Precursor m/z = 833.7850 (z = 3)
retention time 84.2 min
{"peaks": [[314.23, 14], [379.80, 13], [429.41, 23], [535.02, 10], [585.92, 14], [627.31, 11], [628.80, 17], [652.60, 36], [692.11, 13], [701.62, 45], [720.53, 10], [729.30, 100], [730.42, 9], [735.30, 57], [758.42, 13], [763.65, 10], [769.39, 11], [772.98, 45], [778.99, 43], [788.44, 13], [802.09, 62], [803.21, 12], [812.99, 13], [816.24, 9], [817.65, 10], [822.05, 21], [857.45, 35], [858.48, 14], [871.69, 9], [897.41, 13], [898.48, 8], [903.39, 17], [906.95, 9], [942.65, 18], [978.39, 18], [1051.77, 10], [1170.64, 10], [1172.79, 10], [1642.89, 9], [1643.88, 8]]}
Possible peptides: {"[TMTpro]-GAGHMVPTDK[TMTpro]PLAAFTMF": "99%"}
PTMs: a TMTpro tag on the N-terminus and a TMTpro tag on K10; Molecular formula: C102[13C]14H181N23[15N]4O29S2; Precursor mass error: +0.8 ppm; Bonds covered: 11 of 17; Protein: Lysosomal protective protein (CTSA, P10619); Organism: Homo sapiens; Precursor neutral mass: 2498.333 Da; Peptide ends: one end was not made by the enzyme
What each peak is: {"b10 2+": 802.09, "b16 3+": 735.30, "y11 2+ or b17-H2O 3+": 772.98, "b15 3+": 701.62, "b17 3+": 778.99, "b14 3+": 652.60, "b6": 857.45, "b6 2+": 429.41, "y12 2+": 822.05, "b14 2+": 978.39, "b13 2+": 942.65, "b13 3+": 628.80, "b9 2+": 585.92, "b6 iso1": 858.48, "b4 2+": 314.23, "y8": 897.41, "b5": 758.42, "y12-H2O 2+": 812.99, "b5 2+": 379.80, "b4": 627.31, "b10 3+": 535.02, "b15 2+": 1051.77, "b9": 1170.64, "b12 2+": 906.95, "y13 2+": 871.69, "y12": 1642.89, "y8 iso1": 898.48, "y12 iso1": 1643.88}

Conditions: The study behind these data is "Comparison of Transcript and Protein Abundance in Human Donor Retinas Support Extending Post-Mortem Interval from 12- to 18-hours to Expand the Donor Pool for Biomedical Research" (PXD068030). This sample is of Homo sapiens origin. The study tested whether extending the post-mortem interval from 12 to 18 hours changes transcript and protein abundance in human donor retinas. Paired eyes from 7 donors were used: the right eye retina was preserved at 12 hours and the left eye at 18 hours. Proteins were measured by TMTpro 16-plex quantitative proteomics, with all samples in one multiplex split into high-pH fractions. The sample: material: retina (macular punch inferior to fovea); mixed in multiplex: post-mortem interval 12 h and 18 h, 7 donors; fraction: high pH fraction 33% acetonitrile. Protein cleavage by trypsin. Spectra from Orbitrap Eclipse, fragmentation method CID. The fragment scans are low resolution (about ±0.5 m/z).